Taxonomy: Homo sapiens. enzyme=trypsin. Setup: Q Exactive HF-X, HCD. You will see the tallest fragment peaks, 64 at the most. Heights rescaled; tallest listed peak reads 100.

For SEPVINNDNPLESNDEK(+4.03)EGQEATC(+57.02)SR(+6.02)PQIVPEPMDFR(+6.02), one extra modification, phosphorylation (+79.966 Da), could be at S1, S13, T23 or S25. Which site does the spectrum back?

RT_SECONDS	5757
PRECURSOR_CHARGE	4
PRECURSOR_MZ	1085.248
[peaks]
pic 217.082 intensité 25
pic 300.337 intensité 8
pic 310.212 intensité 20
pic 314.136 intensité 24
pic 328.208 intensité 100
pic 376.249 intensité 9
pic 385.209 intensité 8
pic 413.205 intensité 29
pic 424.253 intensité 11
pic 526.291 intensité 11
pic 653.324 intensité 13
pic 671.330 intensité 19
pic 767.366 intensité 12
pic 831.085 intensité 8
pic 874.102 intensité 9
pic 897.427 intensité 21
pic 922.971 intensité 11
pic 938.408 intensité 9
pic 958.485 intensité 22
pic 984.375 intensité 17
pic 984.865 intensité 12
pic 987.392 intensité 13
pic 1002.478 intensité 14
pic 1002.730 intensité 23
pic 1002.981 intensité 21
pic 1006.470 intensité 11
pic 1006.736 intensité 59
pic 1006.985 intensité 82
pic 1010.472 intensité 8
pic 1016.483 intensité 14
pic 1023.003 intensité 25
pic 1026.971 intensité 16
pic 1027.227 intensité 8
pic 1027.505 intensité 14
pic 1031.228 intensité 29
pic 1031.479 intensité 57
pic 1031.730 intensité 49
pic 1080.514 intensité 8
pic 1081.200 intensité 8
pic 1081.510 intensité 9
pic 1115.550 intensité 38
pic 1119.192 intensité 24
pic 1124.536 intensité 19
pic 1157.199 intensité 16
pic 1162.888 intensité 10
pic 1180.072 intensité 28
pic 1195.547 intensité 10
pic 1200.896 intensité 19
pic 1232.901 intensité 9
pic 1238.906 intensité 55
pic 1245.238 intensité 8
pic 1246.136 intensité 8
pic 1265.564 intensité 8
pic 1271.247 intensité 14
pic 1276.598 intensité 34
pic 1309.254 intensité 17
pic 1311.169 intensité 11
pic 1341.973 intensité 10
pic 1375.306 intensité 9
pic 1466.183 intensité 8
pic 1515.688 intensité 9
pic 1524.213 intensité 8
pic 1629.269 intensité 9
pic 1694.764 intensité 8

The ion evidence from y17²⁺ at 1023.003, y19²⁺ at 1115.550 and y20²⁺ at 1180.072 matches a modified S13 and not a modification on T23. The site that agrees with b2 at 217.082, b3 at 314.136 and b4 at 413.205 is S13 and not S1. The ion evidence from y17²⁺ at 1023.003, y19²⁺ at 1115.550 and y20²⁺ at 1180.072 matches a modified S13 and not a modification on S25. The modification lies on S13, hence SEPVINNDNPLES(+79.97)NDEK(+4.03)EGQEATC(+57.02)SR(+6.02)PQIVPEPMDFR(+6.02).

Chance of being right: 99%
Fragment annotation:
217.082,b2
310.212,internal-PVI
314.136,b3
328.208,y2
385.209,a4
413.205,b4
526.291,b5
653.324,y5-H2O
671.330,y5
831.085,y21³⁺
874.102,y22³⁺
897.427,y7
922.971,y15²⁺
958.485,y16²⁺
1023.003,y17²⁺
1031.228,y35⁴⁺
1031.479,y35⁴⁺ 13C
1031.730,y35⁴⁺ 13C2
1080.514,b10
1081.510,b10 13C
1115.550,y19²⁺
1119.192,y28³⁺
1157.199,y29³⁺
1180.072,y20²⁺
1195.547,y30³⁺
1246.136,y21²⁺
1309.254,y33³⁺
1524.213,y26-H3PO4²⁺
1629.269,y28-H3PO4²⁺